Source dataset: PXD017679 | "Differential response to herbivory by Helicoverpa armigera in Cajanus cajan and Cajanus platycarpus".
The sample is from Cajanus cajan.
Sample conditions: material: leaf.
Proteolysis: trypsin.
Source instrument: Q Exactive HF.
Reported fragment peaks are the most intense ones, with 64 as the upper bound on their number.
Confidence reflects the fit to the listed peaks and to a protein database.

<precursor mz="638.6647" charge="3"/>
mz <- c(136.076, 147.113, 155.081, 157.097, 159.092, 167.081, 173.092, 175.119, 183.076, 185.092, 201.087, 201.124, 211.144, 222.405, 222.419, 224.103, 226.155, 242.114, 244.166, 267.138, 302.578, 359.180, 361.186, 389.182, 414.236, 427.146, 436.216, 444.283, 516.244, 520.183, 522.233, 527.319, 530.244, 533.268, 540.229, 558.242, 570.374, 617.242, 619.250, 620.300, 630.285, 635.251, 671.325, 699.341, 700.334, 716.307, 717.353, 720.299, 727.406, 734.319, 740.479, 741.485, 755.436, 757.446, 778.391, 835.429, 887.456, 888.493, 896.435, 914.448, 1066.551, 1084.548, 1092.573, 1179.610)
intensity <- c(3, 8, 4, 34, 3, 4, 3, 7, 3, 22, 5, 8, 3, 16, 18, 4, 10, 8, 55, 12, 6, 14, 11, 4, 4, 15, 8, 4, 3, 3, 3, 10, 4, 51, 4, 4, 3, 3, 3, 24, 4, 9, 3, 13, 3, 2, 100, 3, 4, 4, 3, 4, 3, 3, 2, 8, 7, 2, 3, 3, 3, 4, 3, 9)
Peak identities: 175.119 (y1), 436.216 (y4), 533.268 (y5), 267.138 (y5²⁺), 620.300 (y6), 717.353 (y7), 359.180 (y7²⁺), 887.456 (y9), 201.087 (b2), 558.242 (b5), 671.325 (b6), 914.448 (b8), 1084.548 (b10), 516.244 (y5-NH3), 699.341 (y7-H2O), 183.076 (b2-H2O), 427.146 (b4-H2O), 540.229 (b5-H2O), 896.435 (b8-H2O), 1066.551 (b10-H2O), 173.092 (a2), 530.244 (a5), 157.097 (internal-PS-CO), 167.081 (internal-PS-H2O), 185.092 (internal-PS), 211.144 (internal-IP), 414.236 (internal-KDLG)
First choice: EAEDLLKDLGIPSPSSSR 99%
Formula: C81H136N22O31 | Calculated mass: 1912.9742 Da | Precursor mass error: -1.0 ppm | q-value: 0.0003 | Residues whose order the peaks leave open: E1-A2, E3-L5, K7-D8